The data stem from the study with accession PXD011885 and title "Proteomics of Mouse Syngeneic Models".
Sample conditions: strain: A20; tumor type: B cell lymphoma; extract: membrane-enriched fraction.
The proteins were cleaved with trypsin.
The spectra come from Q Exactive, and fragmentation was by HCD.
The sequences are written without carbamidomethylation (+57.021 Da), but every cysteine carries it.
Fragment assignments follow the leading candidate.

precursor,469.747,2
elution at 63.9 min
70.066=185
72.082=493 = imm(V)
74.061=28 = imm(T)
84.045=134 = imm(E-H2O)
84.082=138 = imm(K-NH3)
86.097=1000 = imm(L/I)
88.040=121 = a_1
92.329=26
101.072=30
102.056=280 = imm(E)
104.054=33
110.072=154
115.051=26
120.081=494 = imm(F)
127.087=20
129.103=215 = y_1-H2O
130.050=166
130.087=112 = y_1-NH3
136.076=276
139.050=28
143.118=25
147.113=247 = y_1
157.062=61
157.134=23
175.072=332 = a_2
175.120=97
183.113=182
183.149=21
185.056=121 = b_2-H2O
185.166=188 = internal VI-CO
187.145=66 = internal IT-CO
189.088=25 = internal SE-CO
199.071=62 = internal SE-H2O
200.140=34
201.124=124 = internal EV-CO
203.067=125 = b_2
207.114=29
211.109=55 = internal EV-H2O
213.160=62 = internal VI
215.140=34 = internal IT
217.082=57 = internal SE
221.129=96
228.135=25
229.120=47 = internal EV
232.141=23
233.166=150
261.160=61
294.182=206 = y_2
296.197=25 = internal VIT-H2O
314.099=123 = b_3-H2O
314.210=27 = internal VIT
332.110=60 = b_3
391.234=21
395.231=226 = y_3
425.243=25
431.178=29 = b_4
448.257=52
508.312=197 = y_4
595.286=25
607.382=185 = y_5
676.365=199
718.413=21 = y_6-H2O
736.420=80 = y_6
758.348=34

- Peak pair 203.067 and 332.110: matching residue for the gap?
  It works out to 129.043, which fits glutamate (E) (residue mass 129.043).

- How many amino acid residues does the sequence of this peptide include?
  Residue count: 8.

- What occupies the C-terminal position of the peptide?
  K = lysine.

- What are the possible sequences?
  - DSEVITFK - near certain

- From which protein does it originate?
  SLAM family member 6 (Slamf6, Q9ET39), residues 129 to 136.

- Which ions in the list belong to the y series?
  y1, y2, y3, y4, y5 and y6.

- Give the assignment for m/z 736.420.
  m/z 736.420 represents y_6, namely the last 6 residues (EVITFK), charge 1+.

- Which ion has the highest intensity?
  The ion observed at m/z 86.097 is imm(L/I). It represents the immonium ion of leucine or isoleucine.